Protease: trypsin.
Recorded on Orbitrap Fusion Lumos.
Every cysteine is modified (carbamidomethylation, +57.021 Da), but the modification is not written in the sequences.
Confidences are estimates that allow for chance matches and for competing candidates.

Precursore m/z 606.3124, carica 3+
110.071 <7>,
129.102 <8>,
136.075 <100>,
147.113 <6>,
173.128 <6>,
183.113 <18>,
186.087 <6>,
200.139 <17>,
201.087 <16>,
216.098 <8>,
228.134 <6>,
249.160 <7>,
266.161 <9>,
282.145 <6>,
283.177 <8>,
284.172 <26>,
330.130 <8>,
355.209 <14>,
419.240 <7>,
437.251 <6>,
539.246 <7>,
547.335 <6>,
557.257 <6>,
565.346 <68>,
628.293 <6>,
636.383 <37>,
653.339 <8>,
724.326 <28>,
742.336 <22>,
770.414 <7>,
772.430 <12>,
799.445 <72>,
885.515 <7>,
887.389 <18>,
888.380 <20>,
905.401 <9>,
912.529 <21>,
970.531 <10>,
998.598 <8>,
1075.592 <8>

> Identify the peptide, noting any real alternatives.
QVAEEANYLYAPLAHK 0.99

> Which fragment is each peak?
y(1)+ at 147.113; y(2)+ at 284.172; y(3)+ at 355.209; y(5)+ at 565.346; y(5)++ at 283.177; y(6)+ at 636.383; y(7)+ at 799.445; y(8)+ at 912.529; y(9)+ at 1075.592; b(2)+ at 228.134; b(5)+ at 557.257; b(6)+ at 628.293; b(7)+ at 742.336; b(8)+ at 905.401; y(1)-H2O+ at 129.102; y(2)-H2O+ at 266.161; b(3)-NH3+ at 282.145; b(5)-H2O+ at 539.246; b(7)-H2O+ at 724.326; b(8)-H2O+ at 887.389; b(8)-NH3+ at 888.380; a(2)+ at 200.139; int. AN at 186.087; int. AE at 201.087; int. AEE at 330.130; int. PLAH at 419.240; imm(H) at 110.071; imm(Y) at 136.075

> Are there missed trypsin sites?
Missed sites: 0.

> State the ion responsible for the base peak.
The ion at m/z 136.075 is imm(Y), corresponding to the immonium ion of tyrosine.

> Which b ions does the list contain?
b2, b5, b6, b7 and b8.

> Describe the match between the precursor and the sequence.
The expected m/z is 606.3125, making the error -0.1 ppm.